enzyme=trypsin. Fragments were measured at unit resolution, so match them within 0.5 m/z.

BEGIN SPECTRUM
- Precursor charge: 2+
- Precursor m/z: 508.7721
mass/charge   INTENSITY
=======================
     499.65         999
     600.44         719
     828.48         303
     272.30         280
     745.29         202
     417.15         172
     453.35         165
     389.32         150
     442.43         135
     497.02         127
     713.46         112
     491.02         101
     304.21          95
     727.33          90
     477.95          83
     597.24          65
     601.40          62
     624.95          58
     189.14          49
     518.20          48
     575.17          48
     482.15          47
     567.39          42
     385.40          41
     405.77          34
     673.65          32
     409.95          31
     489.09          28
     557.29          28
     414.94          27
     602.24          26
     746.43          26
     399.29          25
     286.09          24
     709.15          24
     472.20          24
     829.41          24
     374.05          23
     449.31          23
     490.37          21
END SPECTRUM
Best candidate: TSDITGGLPR [near certain, 99%]
Mods: none
Formula: C42H73N13O16
Calculated monoisotopic mass: 1015.5298 Da
Intensity explained: 80%
Backbone bonds with an ion: 7 of 9
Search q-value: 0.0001
Neutral mass: 1015.530 Da
Order not shown by the fragments: T1-S2, P9-R10
Ions assigned:
189.14 b2
272.30 y2
286.09 b3-H2O
304.21 b3
385.40 y3
389.32 a4
399.29 b4-H2O
414.94 y8^2
417.15 b4
442.43 y4
490.37 a5
499.65 p-H2O^2
518.20 b5
557.29 b6-H2O
575.17 b6
600.44 y6
601.40 y6+i
713.46 y7
727.33 b8-H2O
745.29 b8
746.43 b8+i
828.48 y8
829.41 y8+i